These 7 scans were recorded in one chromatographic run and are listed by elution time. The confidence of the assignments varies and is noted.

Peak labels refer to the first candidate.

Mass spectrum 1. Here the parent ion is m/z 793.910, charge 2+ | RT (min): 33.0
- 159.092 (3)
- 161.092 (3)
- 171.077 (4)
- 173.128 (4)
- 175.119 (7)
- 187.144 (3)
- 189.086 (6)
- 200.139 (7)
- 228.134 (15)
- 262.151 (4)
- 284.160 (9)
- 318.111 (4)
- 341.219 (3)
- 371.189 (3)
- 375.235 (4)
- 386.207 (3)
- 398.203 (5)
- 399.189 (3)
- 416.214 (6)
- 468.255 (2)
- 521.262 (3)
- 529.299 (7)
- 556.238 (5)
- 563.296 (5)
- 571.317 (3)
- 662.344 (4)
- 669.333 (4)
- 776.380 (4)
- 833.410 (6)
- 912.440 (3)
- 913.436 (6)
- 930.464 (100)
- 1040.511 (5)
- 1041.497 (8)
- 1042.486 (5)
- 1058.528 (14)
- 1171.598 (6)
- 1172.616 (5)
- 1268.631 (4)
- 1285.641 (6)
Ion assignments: 175.119 = y1 +R, 930.464 = y8, 1058.528 = y9 +Q, 1171.598 = y10 +I, 416.214 = b5, 529.299 = b6 +I, 912.440 = y8-H2O, 913.436 = y8-NH3, 1040.511 = y9-H2O, 1041.497 = y9-NH3, 398.203 = b5-H2O, 386.207 = int GSIQ
Rank 1: SAIGSIQRMAPNDAR, 0.40

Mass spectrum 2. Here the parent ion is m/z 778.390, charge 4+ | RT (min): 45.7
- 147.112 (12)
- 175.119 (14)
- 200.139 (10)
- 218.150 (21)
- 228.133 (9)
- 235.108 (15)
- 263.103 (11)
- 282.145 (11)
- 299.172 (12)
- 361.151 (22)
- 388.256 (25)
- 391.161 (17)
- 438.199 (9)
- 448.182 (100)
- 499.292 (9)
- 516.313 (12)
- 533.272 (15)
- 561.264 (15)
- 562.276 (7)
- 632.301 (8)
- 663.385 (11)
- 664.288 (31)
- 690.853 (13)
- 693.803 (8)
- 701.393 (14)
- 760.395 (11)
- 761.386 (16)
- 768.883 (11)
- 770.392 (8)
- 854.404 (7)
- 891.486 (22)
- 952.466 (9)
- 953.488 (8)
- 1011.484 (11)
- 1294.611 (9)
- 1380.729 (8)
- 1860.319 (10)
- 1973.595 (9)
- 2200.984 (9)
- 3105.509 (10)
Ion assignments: nothing assigned
Rank 1: no peptide assigned

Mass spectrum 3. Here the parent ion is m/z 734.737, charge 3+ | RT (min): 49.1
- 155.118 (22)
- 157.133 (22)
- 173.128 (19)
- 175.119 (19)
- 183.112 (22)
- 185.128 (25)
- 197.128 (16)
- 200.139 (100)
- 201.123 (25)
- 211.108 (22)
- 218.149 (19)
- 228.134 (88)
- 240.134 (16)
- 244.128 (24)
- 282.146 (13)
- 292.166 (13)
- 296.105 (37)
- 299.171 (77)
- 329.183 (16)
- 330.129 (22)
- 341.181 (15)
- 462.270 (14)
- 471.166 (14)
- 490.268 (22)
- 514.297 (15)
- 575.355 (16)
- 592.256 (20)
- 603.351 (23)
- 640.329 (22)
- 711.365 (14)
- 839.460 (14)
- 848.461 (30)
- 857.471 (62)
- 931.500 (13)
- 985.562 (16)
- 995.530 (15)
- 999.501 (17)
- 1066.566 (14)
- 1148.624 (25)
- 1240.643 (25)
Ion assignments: 218.149 = y2 +AK, 857.471 = y8, 985.562 = y9 +K, 1148.624 = y10 +Y, 228.134 = b2 +NL, 299.171 = b3 +A, 201.123 = y2-NH3, 329.183 = y3-H2O, 839.460 = y8-H2O, 211.108 = b2-NH3, 282.146 = b3-NH3, 200.139 = a2, 157.133 = int LA-CO, 185.128 = int LA, 244.128 = int DK, 292.166 = int YK, 330.129 = int VDD, 341.181 = int KPD, 640.329 = int PDKAVE
Rank 1: NLAILTVDDVYKPDKAVEAK, 0.90
Modifications: none
Chemical formula: C99H164N24O32
Intensity explained: 60%
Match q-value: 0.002
Source protein: Sulfate adenylyltransferase (MET3, A0A175WGJ7)

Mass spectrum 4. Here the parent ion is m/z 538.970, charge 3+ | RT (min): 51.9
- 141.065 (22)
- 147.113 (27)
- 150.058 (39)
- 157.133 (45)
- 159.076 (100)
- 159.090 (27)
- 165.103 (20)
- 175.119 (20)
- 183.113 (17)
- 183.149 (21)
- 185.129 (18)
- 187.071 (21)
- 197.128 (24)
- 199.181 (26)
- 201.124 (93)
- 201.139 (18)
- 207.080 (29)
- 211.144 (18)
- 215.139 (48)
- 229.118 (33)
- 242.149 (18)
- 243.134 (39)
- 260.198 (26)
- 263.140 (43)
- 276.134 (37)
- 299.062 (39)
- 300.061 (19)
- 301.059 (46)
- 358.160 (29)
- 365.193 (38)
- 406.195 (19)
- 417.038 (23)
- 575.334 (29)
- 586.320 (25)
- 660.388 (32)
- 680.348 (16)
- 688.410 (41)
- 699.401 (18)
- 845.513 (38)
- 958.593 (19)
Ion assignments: 147.113 = y1 +K, 260.198 = y2 +I, 660.388 = y6, 845.513 = y8 +GK, 958.593 = y9 +I, 187.071 = b2 +DA, 159.076 = a2, 358.160 = int DIE
Rank 1: DADIEIIGKGTEIIK, 0.85
Modifications: none
Chemical formula: C71H123N17O25
Intensity explained: 23%
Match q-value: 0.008
Source protein: Elongation factor Tu (MMYC01_203541, A0A175WBP1)

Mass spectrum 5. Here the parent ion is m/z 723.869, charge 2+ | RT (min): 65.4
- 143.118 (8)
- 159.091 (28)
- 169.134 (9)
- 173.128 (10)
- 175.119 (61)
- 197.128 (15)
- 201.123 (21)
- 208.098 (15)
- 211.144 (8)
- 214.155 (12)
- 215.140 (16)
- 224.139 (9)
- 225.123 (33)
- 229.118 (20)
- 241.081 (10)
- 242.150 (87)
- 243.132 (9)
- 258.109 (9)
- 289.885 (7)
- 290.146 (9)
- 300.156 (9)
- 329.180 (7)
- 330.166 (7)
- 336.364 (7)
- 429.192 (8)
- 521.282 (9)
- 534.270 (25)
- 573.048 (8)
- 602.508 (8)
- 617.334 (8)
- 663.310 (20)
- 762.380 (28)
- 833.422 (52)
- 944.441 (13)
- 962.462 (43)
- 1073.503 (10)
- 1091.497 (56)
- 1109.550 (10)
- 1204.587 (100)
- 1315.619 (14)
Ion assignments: 175.119 = y1 +R, 290.146 = y2 +D, 534.270 = y4 +MI, 663.310 = y5 +E, 762.380 = y6 +V, 833.422 = y7 +A, 962.462 = y8 +E, 1091.497 = y9 +E, 1204.587 = y10 +L, 242.150 = b2 +IQ, 944.441 = y8-H2O, 1073.503 = y9-H2O, 1315.619 = y11-NH3, 224.139 = b2-H2O, 225.123 = b2-NH3, 214.155 = a2, 201.123 = int VE-CO, 215.140 = int LE-CO, 229.118 = int VE, 243.132 = int LE, 300.156 = int EAV
Rank 1: IQLEEAVEMIDR isolated at M+1, 0.90
Modifications: none
Chemical formula: C61H104N16O22S
Intensity explained: 77%

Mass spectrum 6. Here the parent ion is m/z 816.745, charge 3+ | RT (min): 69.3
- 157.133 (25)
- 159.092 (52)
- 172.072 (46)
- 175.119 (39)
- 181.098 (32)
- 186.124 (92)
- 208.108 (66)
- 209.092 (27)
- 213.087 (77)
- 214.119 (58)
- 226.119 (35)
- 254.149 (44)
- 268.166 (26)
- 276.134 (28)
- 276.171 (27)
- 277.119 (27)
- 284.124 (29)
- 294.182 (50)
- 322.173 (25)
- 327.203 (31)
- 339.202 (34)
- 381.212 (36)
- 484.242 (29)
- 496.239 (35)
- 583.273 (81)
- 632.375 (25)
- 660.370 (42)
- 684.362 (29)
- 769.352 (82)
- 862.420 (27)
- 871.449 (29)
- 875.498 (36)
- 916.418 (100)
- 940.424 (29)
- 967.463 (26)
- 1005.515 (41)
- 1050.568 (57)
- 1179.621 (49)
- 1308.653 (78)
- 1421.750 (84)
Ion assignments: 294.182 = y2 +FK, 381.212 = y3 +S, 496.239 = y4 +D, 583.273 = y5 +S, 769.352 = y6 +W, 916.418 = y7 +F, 226.119 = b2 +QP, 339.202 = b3 +I, 276.171 = y2-H2O, 208.108 = b2-H2O, 209.092 = b2-NH3, 322.173 = b3-NH3, 632.375 = b6-H2O, 875.498 = b8-H2O, 1005.515 = b9-NH3, 213.087 = int PD, 284.124 = int PDA, 159.092 = immonium W
Rank 1: QPIPTLKDEPDANIFWSDSFK, 0.90
Modifications: none
Chemical formula: C113H166N26O35
Intensity explained: 48%
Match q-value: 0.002
Source protein: MAP kinase kinase skh1/pek1 (MMYC01_208733, A0A175VWQ5)

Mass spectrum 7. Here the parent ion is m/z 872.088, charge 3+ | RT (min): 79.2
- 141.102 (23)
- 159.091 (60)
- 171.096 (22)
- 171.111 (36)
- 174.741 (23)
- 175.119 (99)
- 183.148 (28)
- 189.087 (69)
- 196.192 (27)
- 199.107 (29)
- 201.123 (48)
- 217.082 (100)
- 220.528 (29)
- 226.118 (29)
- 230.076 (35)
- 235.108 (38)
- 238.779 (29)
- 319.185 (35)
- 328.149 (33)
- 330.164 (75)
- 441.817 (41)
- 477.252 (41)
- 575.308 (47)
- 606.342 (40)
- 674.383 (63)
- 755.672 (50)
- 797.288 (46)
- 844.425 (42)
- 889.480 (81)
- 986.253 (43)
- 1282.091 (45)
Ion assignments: nothing assigned
Rank 1: unknown

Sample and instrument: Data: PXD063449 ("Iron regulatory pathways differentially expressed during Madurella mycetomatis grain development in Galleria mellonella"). Origin (species): Madurella mycetomatis. Sample details: strain: MM55; material: mycelia; treatment: iron limitation; time: 7 days; medium: iron-deplete yeast nitrogen base with glucose and glutamine, pH 6.5; extract: SDS lysate, FASP tryptic digest. Cleaved with trypsin. Precursors were fragmented using HCD; instrument: Q Exactive.